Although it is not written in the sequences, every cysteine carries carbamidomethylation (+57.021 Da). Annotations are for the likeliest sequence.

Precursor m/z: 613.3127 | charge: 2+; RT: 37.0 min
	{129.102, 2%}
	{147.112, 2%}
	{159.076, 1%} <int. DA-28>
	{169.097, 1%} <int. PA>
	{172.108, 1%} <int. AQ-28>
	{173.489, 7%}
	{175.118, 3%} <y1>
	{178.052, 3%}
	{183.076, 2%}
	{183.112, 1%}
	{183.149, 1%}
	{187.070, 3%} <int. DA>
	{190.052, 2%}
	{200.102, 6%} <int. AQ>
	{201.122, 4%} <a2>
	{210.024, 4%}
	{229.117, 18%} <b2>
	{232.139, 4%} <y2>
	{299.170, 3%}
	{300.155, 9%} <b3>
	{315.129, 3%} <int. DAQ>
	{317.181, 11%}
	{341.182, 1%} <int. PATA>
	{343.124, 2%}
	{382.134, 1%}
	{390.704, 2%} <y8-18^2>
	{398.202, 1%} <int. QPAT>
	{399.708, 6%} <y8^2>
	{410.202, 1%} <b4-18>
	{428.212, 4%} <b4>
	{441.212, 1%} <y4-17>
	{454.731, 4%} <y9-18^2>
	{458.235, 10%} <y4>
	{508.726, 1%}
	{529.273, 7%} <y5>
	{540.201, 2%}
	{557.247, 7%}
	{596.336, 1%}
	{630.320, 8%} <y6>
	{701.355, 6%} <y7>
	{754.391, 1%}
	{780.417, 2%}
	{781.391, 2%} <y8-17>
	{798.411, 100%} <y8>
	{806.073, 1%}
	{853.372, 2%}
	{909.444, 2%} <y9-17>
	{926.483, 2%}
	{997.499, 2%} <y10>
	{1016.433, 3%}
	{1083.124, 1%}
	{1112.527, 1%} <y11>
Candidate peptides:
- LDAQPATAPEGR | confident, 99%
Elemental formula: C51H84N16O19
Error: +0.8 ppm
Bonds covered: 10 of 11
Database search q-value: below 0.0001
Protein: Tumor necrosis factor alpha-induced protein 2 (Tnfaip2, Q61333)
Residues: 236-247
Organism: Mus musculus
Precursor neutral mass: 1224.611 Da

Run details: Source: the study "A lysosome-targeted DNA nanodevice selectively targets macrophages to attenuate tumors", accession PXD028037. The specimen is from Mus musculus. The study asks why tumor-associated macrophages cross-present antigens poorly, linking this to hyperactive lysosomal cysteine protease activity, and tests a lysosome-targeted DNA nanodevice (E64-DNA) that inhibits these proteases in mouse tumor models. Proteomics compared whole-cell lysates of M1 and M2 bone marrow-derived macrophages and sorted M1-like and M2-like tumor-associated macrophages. Enzyme used for proteolysis: trypsin. Data were collected with HCD fragmentation on Orbitrap Fusion Lumos.